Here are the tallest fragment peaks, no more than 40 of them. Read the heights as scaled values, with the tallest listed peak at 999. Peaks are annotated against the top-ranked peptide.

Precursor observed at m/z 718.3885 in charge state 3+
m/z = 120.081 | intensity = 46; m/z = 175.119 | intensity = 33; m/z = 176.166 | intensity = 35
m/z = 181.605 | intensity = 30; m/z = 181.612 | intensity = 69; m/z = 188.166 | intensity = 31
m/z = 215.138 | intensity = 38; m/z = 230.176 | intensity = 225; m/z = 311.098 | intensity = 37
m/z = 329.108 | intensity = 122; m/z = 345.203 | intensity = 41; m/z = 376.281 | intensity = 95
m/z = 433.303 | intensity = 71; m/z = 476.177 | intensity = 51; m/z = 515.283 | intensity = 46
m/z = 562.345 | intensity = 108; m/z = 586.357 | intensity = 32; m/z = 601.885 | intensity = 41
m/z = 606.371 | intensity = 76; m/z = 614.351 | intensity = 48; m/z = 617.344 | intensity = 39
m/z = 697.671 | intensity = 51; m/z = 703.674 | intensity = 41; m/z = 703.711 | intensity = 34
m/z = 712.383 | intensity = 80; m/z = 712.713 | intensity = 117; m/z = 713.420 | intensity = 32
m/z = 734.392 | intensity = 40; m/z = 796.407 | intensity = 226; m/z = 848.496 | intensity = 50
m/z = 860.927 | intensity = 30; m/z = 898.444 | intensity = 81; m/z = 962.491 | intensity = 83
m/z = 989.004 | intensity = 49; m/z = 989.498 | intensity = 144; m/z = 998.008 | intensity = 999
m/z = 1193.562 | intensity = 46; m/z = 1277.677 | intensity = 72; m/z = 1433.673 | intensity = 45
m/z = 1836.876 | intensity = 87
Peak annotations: 376.281 is y_1; 433.303 is y_2; 515.283 is b_3; 562.345 is y_3; 586.357 is a_4; 614.351 is b_4; 712.383 is precursor-H2O 3+; 712.713 is precursor-NH3 3+; 713.420 is b_5
Ranked matches:
1) [TMT6plex]-GNNVVVLGTQWGDEGK[TMT6plex] with a sodium ion in place of a proton (+21.982 Da); the site is not settled, 40%
2) something unlisted, 60%

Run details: Biological source: Escherichia coli. The study tests how a high-abundance recombinant protein (BSA) interferes with quantification of E. coli host cell proteins in TMT-multiplexed carrier-proteome experiments. It compares MS2 and MS3 (SPS with real-time search) acquisition methods and introduces an interference detection channel to flag co-isolation and co-fragmentation. Sample details: strain: DH5-alpha; material: cell lysate digest; medium: LB broth. Enzyme used for proteolysis: trypsin. Measured on Orbitrap Fusion (HCD).